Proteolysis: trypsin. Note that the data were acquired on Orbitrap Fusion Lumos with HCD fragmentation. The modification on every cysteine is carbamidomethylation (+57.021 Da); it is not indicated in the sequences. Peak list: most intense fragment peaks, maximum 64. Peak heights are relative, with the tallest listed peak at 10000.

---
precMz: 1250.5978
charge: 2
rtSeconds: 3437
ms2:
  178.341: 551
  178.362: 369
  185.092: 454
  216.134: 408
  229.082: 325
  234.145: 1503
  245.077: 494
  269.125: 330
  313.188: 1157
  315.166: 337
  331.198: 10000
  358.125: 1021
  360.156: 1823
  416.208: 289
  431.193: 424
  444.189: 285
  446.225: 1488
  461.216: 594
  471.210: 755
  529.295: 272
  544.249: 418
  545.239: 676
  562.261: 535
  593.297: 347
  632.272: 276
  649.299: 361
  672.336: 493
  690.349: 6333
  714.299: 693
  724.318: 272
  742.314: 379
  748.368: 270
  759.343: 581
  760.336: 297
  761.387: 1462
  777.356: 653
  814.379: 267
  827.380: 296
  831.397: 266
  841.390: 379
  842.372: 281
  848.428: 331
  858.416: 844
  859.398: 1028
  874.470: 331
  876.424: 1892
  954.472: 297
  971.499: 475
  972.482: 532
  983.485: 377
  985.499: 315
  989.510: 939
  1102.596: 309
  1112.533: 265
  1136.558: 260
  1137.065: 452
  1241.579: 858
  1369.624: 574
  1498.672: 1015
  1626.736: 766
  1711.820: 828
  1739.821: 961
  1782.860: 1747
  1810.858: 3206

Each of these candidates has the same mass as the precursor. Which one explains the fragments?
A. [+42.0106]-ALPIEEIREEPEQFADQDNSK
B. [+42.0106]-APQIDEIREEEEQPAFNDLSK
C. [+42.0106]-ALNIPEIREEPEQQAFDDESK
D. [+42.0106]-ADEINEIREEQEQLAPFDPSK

D, [+42.0106]-ADEINEIREEQEQLAPFDPSK. Count the b and y ions that match: 1 for A, 1 for B, 2 for C and 21 for D.

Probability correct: 99%
Marked peaks: 331.198 is y3; 690.349 is y6; 1810.858 is b15; 360.156 is internal PFD; 1782.860 is a15; 234.145 is y2; 446.225 is y4; 761.387 is y7; 313.188 is y3-H2O; 358.125 is b3; 1498.672 is b12; 1739.821 is b14; 1241.579 is b10; 1711.820 is a14; 1626.736 is b13; 471.210 is b4; 714.299 is b6; 1369.624 is b11; 245.077 is internal DE; 672.336 is y6-H2O; 185.092 is internal PS; 1137.065 is y19^2+ iso1; 431.193 is internal APFD; 216.134 is y2-H2O; 983.485 is b8; 593.297 is y5; 874.470 is y8; 229.082 is b2; 985.499 is y9-NH3; 827.380 is b7; 1112.533 is b9; 1136.558 is y19^2+